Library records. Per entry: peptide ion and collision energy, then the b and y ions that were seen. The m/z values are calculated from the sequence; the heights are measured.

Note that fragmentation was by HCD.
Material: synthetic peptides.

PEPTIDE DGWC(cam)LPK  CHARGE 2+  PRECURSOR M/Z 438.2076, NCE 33
147.113 (159) <y1>;
173.056 (77) <b2>;
244.166 (1000) <y2>;
352.183 (15) <y5++>;
357.250 (132) <y3>;
359.135 (55) <b3>;
517.280 (442) <y4>;
519.166 (13) <b4>;
703.360 (105) <y5>;
760.381 (39) <y6>

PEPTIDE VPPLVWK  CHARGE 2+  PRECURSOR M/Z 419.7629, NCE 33
147.113 (377) <y1>;
197.128 (247) <b2>;
321.702 (278) <y5++>;
333.192 (725) <y2>;
370.229 (676) <y6++>;
407.265 (224) <b4>;
432.261 (314) <y3>;
545.345 (142) <y4>;
642.397 (1000) <y5>;
739.450 (212) <y6>

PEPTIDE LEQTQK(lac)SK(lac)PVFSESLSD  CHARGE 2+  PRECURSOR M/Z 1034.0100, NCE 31
134.045 (46) <y1>;
221.077 (631) <y2>;
243.134 (89) <b2>;
334.161 (178) <y3>;
371.193 (366) <b3>;
421.193 (240) <y4>;
472.240 (351) <b4>;
600.299 (357) <b5>;
634.306 (273) <y11++>;
637.268 (140) <y6>;
642.346 (191) <b10++>;
759.396 (95) <b12++>;
784.336 (244) <y7>;
800.415 (501) <b6>;
887.447 (294) <b7>;
980.457 (1000) <y9>;
1087.563 (820) <b8>;
1180.573 (111) <y10>;
1267.605 (24) <y11>;
1283.684 (124) <b10>;
1430.753 (66) <b11>;
1467.721 (84) <y12>

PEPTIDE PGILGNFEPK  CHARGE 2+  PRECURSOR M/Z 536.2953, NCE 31
147.113 (332) <y1>;
155.081 (1000) <b2>;
244.166 (630) <y2>;
268.166 (507) <b3>;
373.208 (67) <y3>;
381.250 (40) <b4>;
438.271 (22) <b5>;
459.258 (10) <y8++>;
520.277 (98) <y4>;
552.314 (72) <b6>;
634.320 (30) <y5>;
691.341 (376) <y6>;
699.382 (85) <b7>;
804.425 (266) <y7>;
828.425 (55) <b8>;
917.509 (69) <y8>;
925.478 (56) <b9>;
974.531 (246) <y9>

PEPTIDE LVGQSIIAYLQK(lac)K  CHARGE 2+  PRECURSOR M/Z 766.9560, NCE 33
147.113 (279) <y1>;
213.160 (685) <b2>;
270.181 (147) <b3>;
347.229 (511) <y2>;
398.240 (110) <b4>;
475.287 (374) <y3>;
485.272 (72) <b5>;
588.372 (620) <y4>;
751.435 (665) <y5>;
822.472 (994) <y6>;
935.556 (1000) <y7>;
1048.640 (375) <y8>;
1135.672 (706) <y9>;
1320.752 (810) <y11>

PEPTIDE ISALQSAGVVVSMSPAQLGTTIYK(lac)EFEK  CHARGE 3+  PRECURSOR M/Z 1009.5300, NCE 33
147.113 (138) <y1>;
201.123 (99) <b2>;
272.160 (232) <b3>;
276.155 (102) <y2>;
385.245 (113) <b4>;
423.224 (200) <y3>;
513.303 (138) <b5>;
552.266 (297) <y4>;
600.335 (38) <b6>;
671.372 (69) <b7>;
728.394 (138) <b8>;
752.383 (330) <y5>;
827.462 (321) <b9>;
848.943 (83) <y14++>;
892.459 (43) <y15++>;
915.446 (582) <y6>;
926.531 (258) <b10>;
1025.599 (51) <b11>;
1028.530 (238) <y7>;
1129.578 (310) <y8>;
1230.625 (227) <y9>;
1287.647 (1000) <y10>;
1330.703 (43) <b14>;
1400.731 (295) <y11>;
1528.789 (91) <y12>;
1696.879 (184) <y14>;
1783.911 (62) <y15>

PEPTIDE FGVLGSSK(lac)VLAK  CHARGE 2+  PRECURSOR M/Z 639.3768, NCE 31
147.113 (209) <y1>;
205.097 (594) <b2>;
218.150 (202) <y2>;
304.166 (641) <b3>;
331.234 (157) <y3>;
417.250 (20) <b4>;
430.302 (63) <y4>;
474.263 (54) <b9++>;
474.271 (54) <b5>;
487.798 (33) <y9++>;
561.303 (37) <b6>;
630.419 (25) <y5>;
717.451 (66) <y6>;
804.483 (143) <y7>;
848.451 (4) <b8>;
861.504 (1000) <y8>;
947.520 (12) <b9>;
974.588 (398) <y9>;
1060.604 (4) <b10>;
1073.656 (58) <y10>

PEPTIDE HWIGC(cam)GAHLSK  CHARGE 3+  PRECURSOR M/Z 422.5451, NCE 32
147.113 (1000) <y1>;
234.145 (55) <y2>;
242.648 (56) <y4++>;
247.629 (15) <b4++>;
306.677 (18) <y6++>;
324.146 (147) <b2>;
347.229 (74) <y3>;
356.155 (20) <b6++>;
386.692 (33) <y7++>;
415.203 (90) <y8++>;
460.203 (159) <b8++>;
471.745 (3) <y9++>;
484.288 (33) <y4>;
494.251 (18) <b4>;
555.325 (15) <y5>;
560.261 (28) <b10++>;
564.785 (7) <y10++>;
612.346 (37) <y6>;
654.282 (14) <b5>;
711.303 (4) <b6>;
772.377 (54) <y7>;
782.340 (29) <b7>;
829.398 (89) <y8>;
919.399 (2) <b8>;
942.483 (7) <y9>

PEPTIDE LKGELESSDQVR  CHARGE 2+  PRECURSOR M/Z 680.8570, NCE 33
175.119 (286) <y1>;
242.186 (174) <b2>;
402.246 (145) <y3>;
428.250 (110) <b4>;
624.315 (315) <y11++>;
691.337 (205) <y6>;
820.380 (215) <y7>;
933.464 (384) <y8>;
1062.506 (95) <y9>;
1119.528 (1000) <y10>

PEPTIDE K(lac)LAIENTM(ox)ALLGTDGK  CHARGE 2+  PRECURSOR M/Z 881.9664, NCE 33
147.113 (1000) <y1>;
204.134 (232) <y2>;
314.207 (626) <b2>;
385.245 (413) <b3>;
477.230 (374) <y5>;
498.329 (256) <b4>;
627.371 (319) <b5>